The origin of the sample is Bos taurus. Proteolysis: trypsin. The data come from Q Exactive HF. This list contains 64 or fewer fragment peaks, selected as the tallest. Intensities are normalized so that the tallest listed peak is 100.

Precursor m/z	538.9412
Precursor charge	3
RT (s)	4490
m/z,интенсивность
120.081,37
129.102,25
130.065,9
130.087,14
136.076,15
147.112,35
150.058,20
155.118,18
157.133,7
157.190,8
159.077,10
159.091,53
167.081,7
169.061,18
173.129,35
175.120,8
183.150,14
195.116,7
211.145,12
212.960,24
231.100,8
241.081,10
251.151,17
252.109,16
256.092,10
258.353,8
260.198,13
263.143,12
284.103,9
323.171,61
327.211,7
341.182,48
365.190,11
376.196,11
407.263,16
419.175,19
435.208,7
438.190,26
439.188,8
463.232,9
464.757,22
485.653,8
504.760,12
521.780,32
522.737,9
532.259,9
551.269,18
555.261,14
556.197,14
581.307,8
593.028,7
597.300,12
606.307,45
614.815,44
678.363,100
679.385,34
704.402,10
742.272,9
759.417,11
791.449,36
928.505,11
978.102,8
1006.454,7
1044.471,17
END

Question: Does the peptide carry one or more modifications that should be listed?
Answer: Yes, it bears propionamide on C10.

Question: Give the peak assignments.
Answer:
147.112 y1
260.198 y2
407.263 y3
581.307 y4
678.363 y5
791.449 y6
928.505 y7
464.757 y7++
521.780 y8++
614.815 y9++
129.102 y1-H2O
130.087 y1-NH3
606.307 y9-NH3++
169.061 b2-H2O
256.092 b3-H2O
555.261 b5-H2O
159.077 a2
183.150 int LP-CO
211.145 int LP
251.151 int HL
252.109 int NH
365.190 int NHL
419.175 int PC[Propionamide]F
435.208 int C[Propionamide]FL
438.190 int WNH
532.259 int LPC[Propionamide]F
551.269 int IWNH
120.081 immonium F
159.091 immonium W

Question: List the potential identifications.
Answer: EGSIWNHLPC[Propionamide]FLK, probability 99%

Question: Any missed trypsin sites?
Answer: None present.

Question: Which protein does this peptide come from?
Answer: LMAN2 protein (LMAN2, A6QP36), residues 101 to 113.